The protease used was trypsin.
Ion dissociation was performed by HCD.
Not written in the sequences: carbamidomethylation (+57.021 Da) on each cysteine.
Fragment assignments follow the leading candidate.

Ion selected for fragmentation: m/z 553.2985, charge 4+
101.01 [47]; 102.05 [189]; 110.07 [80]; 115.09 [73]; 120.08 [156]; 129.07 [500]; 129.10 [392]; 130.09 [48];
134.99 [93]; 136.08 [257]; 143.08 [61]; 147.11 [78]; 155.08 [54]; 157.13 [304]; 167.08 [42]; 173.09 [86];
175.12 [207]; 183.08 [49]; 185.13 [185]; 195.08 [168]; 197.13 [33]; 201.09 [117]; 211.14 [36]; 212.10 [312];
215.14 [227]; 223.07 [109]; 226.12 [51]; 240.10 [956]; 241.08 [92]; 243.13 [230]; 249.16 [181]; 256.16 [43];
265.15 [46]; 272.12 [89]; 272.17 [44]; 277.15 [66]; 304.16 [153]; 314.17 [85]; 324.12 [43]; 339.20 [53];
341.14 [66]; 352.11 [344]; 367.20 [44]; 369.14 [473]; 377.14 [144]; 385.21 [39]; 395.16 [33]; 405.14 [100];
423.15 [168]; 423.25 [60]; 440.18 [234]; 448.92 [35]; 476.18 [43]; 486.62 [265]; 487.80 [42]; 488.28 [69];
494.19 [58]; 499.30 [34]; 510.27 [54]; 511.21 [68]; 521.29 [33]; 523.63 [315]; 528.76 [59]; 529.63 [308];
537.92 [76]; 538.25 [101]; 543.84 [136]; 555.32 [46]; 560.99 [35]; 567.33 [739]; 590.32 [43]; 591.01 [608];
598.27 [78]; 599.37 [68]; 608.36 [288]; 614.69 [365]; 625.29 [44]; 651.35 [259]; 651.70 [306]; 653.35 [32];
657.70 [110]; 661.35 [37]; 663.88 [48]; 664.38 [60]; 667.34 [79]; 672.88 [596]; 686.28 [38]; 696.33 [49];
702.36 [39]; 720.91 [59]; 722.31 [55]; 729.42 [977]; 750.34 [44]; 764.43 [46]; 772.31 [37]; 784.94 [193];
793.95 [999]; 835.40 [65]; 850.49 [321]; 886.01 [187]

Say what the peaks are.
y1 +R = 175.12, y2 +E = 304.16, y8^2 = 543.84, y9^2 +E = 608.36, y10^2 +E = 672.88, y10^3 = 448.92, y11^2 +L = 729.42, y11^3 = 486.62, y12^2 +E = 793.95, y12^3 = 529.63, y13^2 +L = 850.49, y13^3 = 567.33, y14^2 +A = 886.01, y14^3 = 591.01, y15^3 +A = 614.69, y16^3 +E = 657.70, b2 +[-17.0265]-QQ = 240.10, b3 +E = 369.14, b4 +A = 440.18, b5 +A = 511.21, y10-H2O^2 = 663.88, y10-NH3^2 = 664.38, y11-NH3^2 = 720.91, y12-H2O^2 = 784.94, b2-NH3 = 223.07, b3-NH3 = 352.11, b4-NH3 = 423.15, b5-NH3 = 494.19, a2 = 212.10, a3 = 341.14, AA-CO internal = 115.09, AA internal = 143.08, AL-CO internal = 157.13, EA-CO internal = 173.09, EA-H2O internal = 183.08, AL internal = 185.13, EA internal = 201.09, LE-CO internal = 215.14, LE internal = 243.13, AAL internal = 256.16, EAA internal = 272.12, ALE internal = 314.17, EAAL internal = 385.21, immonium E = 102.05

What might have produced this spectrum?
[-17.0265]-QQEAALELEELKKKREER [99%]

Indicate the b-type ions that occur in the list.
b2, b3, b4 and b5.

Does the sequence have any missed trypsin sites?
missed=4; after K12, K13, K14 and R15.

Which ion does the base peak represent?
Identity of m/z 793.95: y12^2 - the last 12 residues (ELEELKKKREER), charge 2+.